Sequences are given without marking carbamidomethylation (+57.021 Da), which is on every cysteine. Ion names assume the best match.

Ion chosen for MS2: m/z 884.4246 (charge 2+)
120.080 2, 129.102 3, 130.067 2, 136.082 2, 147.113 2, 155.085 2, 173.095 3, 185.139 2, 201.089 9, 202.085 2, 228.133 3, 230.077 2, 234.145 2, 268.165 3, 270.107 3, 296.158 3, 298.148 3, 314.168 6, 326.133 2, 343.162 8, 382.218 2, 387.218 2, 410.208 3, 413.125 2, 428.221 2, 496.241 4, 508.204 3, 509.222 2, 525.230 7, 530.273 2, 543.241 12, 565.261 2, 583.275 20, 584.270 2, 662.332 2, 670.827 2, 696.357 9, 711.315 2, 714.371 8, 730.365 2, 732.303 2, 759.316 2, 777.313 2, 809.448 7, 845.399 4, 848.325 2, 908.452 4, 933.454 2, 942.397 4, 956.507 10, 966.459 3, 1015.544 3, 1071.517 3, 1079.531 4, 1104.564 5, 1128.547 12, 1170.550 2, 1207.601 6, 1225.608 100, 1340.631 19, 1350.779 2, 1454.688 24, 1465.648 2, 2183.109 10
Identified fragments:
| m/z | ion |
|---|---|
| 147.113 | y1+ |
| 234.145 | y2+ |
| 496.241 | y4+ |
| 583.275 | y5+ |
| 696.357 | y6+ |
| 809.448 | y7+ |
| 956.507 | y8+ |
| 1071.517 | y9+ |
| 1128.547 | y10+ |
| 1225.608 | y11+ |
| 1340.631 | y12+ |
| 670.827 | y12++ |
| 1454.688 | y13+ |
| 201.089 | b2+ |
| 314.168 | b3+ |
| 428.221 | b4+ |
| 543.241 | b5+ |
| 129.102 | y1-H2O+ |
| 565.261 | y5-H2O+ |
| 1207.601 | y11-H2O+ |
| 296.158 | b3-H2O+ |
| 410.208 | b4-H2O+ |
| 525.230 | b5-H2O+ |
| 942.397 | b9-NH3+ |
| 173.095 | a2+ |
| 228.133 | internal-IN |
| 230.077 | internal-ND |
| 270.107 | internal-DPG |
| 343.162 | internal-IND |
| 120.080 | immonium F |
ID: EAINDPGDFLLSDFSK
Assignment confidence: 99%
Competing matches: -
PTMs: none
Molecular formula: C79H118N18O28
Monoisotopic mass: 1766.8363 Da
Mass error: -0.9 ppm
Share of listed intensity explained: 76%
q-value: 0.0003
Protein: E1 ubiquitin-activating enzyme (E5676_scaffold615G00120, A0A5A7VQ32)
Taxon: Cucumis melo
Observed mass: 1766.835 Da

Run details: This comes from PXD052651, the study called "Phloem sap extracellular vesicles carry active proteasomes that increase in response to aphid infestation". The material is from Cucumis melo var. momordica. Sample conditions: material: phloem sap extracellular vesicles. Protease used: trypsin. Which instrument? TripleTOF 5600.